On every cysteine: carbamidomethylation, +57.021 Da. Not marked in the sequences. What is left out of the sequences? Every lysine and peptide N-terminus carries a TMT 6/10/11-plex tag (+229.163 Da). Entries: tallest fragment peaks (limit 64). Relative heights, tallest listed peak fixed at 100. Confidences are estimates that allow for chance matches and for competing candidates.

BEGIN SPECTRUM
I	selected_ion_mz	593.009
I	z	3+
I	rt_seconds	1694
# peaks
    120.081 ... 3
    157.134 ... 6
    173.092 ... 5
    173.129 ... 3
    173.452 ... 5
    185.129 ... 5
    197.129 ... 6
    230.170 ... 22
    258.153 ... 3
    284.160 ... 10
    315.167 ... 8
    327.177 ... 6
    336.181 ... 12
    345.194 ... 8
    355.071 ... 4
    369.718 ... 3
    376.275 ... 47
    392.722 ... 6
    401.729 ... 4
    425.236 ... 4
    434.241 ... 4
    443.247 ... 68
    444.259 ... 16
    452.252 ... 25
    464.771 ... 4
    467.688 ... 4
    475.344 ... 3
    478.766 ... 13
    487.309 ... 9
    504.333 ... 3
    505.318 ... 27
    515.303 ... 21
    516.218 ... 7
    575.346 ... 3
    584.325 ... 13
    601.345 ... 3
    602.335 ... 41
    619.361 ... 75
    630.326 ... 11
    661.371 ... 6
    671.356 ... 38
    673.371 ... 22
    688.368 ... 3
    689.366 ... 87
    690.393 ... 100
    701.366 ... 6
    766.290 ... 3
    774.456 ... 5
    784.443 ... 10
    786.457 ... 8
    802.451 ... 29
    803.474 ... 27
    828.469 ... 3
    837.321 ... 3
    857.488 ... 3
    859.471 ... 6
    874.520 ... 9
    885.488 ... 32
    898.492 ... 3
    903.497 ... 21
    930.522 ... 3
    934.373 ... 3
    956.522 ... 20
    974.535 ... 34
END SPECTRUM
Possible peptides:
#1 DVASSITAIANEK	0.99
Modifications: only the fixed ones
Calculated monoisotopic mass: 1776.0035 Da
Explained intensity: 73%
Bonds covered: 11 of 12
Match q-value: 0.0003
Order taken from the database: V2-A3
What each peak is:
157.134	internal-AI-28
173.092	internal-TA
185.129	internal-AI
230.170	cleaved tag
345.194	b1
376.275	y1
487.309	a3
505.318	y2
515.303	b3
584.325	b4-18
601.345	y3-18
602.335	b4
619.361	y3
661.371	a5
671.356	b5-18
673.371	y4-17
689.366	b5
690.393	y4
774.456	a6
784.443	b6-18
786.457	y5-17
802.451	b6
803.474	y5
857.488	y6-17
874.520	y6
885.488	b7-18
903.497	b7
956.522	b8-18
974.535	b8

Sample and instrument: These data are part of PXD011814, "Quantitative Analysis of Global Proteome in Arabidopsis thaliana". The sample comes from Arabidopsis thaliana. Quantitative proteomics of Arabidopsis thaliana seedlings comparing the gr1 mutant with wild type. Samples were TMT 6-plex labelled, pooled and fractionated by high pH reverse-phase HPLC, so each run is one fraction of the mixed sample. Sample conditions: material: seedling. Proteins were subjected to digestion with trypsin. Fragmentation by HCD; spectra measured on Q Exactive.